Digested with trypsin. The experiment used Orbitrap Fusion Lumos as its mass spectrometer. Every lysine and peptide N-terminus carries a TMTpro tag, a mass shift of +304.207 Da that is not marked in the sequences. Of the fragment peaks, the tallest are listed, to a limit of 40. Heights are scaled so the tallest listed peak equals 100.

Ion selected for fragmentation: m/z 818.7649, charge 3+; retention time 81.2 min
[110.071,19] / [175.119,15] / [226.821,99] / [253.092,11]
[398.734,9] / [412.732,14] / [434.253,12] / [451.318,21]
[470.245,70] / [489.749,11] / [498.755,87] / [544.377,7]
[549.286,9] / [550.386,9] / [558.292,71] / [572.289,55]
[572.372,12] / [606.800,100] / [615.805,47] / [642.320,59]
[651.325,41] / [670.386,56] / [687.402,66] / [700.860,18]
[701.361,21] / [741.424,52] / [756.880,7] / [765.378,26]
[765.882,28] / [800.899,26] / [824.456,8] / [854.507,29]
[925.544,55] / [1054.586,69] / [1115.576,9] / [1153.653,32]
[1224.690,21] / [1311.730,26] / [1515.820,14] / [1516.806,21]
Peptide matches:
1. GPVEHDGFSAVEAIAPGVIER, 45%
2. GPLDHDGFSAVEAIAPGVIER, 40%
More than one peptide fits the precursor and some of the fragments.
Ions assigned under the best match:
immonium H	110.07
y1	175.12
internal HD	253.09
b5(2+)	412.73
b6(2+)	470.25
b7-H2O(2+)	489.75
b7(2+)	498.76
b8(2+)	572.29
b9-H2O(2+)	606.80
b9(2+)	615.81
b10-H2O(2+)	642.32
b10(2+)	651.33
y6	670.39
b4	687.40
b11(2+)	700.86
b11(2+)+i	701.36
y7	741.42
b12(2+)	765.38
b12(2+)+i	765.88
b13(2+)	800.90
b5	824.46
y8	854.51
y9	925.54
y10	1054.59
y11	1153.65
y12	1224.69
y13	1311.73
y15	1515.82